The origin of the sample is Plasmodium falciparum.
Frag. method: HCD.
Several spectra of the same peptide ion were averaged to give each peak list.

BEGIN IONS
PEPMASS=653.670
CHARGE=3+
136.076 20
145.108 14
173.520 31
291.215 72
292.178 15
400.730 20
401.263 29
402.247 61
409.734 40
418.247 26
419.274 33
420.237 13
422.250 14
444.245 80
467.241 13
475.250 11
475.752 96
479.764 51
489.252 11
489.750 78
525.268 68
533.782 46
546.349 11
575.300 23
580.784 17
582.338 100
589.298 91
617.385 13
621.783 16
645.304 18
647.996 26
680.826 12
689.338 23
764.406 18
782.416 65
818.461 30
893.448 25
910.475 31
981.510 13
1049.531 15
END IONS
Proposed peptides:
1. (+144.10)-K(+144.10)EASNC(+57.02)AQEAYQK(+144.10) (confidence 0.99)
Modified residues: an iTRAQ 4-plex tag on the N-terminus, an iTRAQ 4-plex tag on K1, carbamidomethylation on C6 and an iTRAQ 4-plex tag on K13
Calculated mass: 1957.9893 Da
Matched intensity: 68%
Species: Plasmodium falciparum
Matched peaks: 136.076 [immonium Y] | 145.108 [tag ion] | 291.215 [y_1] | 400.730 [b_5-H2O++] | 401.263 [y_2-H2O] | 402.247 [y_2-NH3] | 409.734 [b_5++] | 419.274 [y_2] | 489.750 [b_6++] | 525.268 [b_7++] | 546.349 [b_2] | 580.784 [b_8-NH3++] | 582.338 [y_3] | 589.298 [b_8++] | 617.385 [b_3] | 645.304 [b_9-NH3++] | 647.996 [precursor-NH3+++] | 680.826 [b_10-NH3++] | 689.338 [b_10++] | 764.406 [y_5-H2O] | 782.416 [y_5] | 818.461 [b_5] | 893.448 [y_6-NH3] | 910.475 [y_6] | 981.510 [y_7] | 1049.531 [b_7]